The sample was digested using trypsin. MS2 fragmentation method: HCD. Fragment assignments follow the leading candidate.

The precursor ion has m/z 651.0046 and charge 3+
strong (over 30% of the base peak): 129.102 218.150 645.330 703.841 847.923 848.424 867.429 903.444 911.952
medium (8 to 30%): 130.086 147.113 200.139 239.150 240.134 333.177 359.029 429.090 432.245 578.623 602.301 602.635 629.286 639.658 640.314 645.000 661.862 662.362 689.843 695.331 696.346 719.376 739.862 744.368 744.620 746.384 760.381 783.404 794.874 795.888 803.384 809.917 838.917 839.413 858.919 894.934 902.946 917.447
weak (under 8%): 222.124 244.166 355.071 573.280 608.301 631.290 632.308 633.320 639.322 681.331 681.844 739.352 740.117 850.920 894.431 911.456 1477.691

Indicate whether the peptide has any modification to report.
No modification to report.

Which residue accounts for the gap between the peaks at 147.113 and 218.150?
The separation is 71.037, consistent with alanine (A) at residue mass 71.037.

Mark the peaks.
y(1) = 147.113; y(2) = 218.150; y(3) = 333.177; y(4) = 432.245; y(11)^2 = 661.862; y(12)^2 = 719.376; y(13)^2 = 783.404; y(14)^2 = 847.923; y(15)^2 = 911.952; y(15)^3 = 608.301; b(5) = 629.286; b(11)^2 = 703.841; b(12)^2 = 760.381; b(13)^2 = 809.917; b(14)^2 = 867.429; b(15)^2 = 902.946; y(1)-H2O = 129.102; y(1)-NH3 = 130.086; y(2)-H2O = 200.139; y(14)-H2O^2 = 838.917; y(14)-NH3^2 = 839.413; y(15)-NH3^2 = 903.444; b(2)-H2O = 239.150; b(2)-NH3 = 240.134; b(11)-NH3^2 = 695.331; b(14)-NH3^2 = 858.919; b(15)-NH3^2 = 894.431; prec-H2O^3 = 645.000; prec-NH3^3 = 645.330; y(11)^2 M+1 = 662.362; y(14)^2 M+1 = 848.424; b(15)-NH3^2 M+1 = 894.934

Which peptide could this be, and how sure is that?
KQEQDQIRNEHIVDAK
How sure: 0.99
Other candidates: none found